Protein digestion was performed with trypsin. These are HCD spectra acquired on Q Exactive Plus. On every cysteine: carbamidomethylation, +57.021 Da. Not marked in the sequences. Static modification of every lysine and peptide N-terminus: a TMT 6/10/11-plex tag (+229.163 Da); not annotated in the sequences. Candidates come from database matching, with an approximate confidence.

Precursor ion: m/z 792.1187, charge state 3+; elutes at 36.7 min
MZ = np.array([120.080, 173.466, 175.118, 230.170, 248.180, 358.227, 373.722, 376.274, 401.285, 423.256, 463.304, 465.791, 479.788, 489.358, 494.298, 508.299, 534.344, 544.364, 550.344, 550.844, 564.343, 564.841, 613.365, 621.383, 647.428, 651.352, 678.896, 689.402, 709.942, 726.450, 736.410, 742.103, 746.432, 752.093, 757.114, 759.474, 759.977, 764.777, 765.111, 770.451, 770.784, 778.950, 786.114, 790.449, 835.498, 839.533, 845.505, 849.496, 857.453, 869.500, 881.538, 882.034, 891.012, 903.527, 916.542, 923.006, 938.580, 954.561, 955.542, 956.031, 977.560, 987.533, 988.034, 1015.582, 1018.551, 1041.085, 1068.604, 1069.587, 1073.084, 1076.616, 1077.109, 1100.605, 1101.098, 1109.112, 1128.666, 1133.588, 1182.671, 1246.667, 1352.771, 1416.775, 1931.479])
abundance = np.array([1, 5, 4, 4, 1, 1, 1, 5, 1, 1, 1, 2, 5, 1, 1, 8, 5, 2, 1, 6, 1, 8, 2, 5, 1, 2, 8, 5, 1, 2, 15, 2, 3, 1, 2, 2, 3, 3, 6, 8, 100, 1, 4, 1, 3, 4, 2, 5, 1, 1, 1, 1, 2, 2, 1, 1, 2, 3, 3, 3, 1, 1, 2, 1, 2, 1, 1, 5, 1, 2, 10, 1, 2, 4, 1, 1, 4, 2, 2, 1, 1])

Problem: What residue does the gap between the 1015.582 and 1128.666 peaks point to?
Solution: The spacing comes out at 113.084. That corresponds to leucine or isoleucine (L/I), residue mass 113.084.

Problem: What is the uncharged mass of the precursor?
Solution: 2373.334 Da, found by subtracting 1.00728 from the m/z and multiplying the difference by 3.

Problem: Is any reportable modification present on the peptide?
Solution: Yes; oxidation on M12.

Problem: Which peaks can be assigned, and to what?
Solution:
175.118,y1 +R
401.285,y3 +IL
790.449,y6 +IM(+15.99)E
903.527,y7 +L
1018.551,y8 +D
1133.588,y9 +D
1246.667,y10 +L
1416.775,y12 +GI
358.227,b1 +Q
479.788,b4²⁺ +KNE
1015.582,b5 +G
508.299,b5²⁺
1128.666,b6 +I
564.841,b6²⁺
621.383,b7²⁺ +L
678.896,b8²⁺ +D
736.410,b9²⁺ +D
849.496,b11²⁺ +LI
923.006,b12²⁺ +M(+15.99)
987.533,b13²⁺ +E
1100.605,b15²⁺ +IL
613.365,y5-CH4SO
726.450,y6-CH4SO
839.533,y7-CH4SO
954.561,y8-CH4SO
1069.587,y9-CH4SO
1182.671,y10-CH4SO
1352.771,y12-CH4SO
770.784,precursor-CH4SO³⁺
786.114,precursor-H2O³⁺
230.170,cleaved tag
988.034,b13²⁺ M+1
1101.098,b15²⁺ M+1

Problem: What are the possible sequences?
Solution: QKNEGILDDLIM(+15.99)EILR (99%)